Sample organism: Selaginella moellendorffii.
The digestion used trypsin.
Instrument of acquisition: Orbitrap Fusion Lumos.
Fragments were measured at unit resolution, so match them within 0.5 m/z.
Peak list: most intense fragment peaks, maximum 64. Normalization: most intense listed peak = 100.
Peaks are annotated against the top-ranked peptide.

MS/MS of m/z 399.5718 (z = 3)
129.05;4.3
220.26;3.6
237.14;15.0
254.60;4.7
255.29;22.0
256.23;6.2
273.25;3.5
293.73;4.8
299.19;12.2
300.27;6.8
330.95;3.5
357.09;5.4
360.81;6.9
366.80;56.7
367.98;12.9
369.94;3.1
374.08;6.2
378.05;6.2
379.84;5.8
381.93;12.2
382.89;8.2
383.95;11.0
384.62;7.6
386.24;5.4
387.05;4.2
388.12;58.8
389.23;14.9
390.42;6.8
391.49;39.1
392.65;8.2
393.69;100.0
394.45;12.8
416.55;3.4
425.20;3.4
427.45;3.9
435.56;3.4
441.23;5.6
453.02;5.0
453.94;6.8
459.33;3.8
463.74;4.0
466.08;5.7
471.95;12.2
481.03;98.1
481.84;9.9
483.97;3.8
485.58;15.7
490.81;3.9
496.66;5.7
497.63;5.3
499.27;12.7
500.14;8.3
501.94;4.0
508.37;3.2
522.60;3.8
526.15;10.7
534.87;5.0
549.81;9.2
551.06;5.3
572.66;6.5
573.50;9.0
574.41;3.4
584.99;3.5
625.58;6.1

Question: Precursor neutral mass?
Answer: Evaluating 3 × (m/z − 1.00728) gives 1195.694 Da.

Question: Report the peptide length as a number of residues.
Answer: Length: 11 residues.

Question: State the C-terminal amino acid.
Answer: Lysine, i.e. K.

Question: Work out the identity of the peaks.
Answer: 481.03 is y9++; 366.80 is y10+++; 393.69 is b4; 526.15 is b10++; 549.81 is y10++ or b5

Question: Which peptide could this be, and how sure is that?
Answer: VHGVRPPHLGK (prob. 0.98)

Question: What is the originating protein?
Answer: NAD(P)H-quinone oxidoreductase subunit N, chloroplastic (SELMODRAFT_441171, D8RH24), residues 129 to 139; the same sequence is also encoded elsewhere (other genes: 1).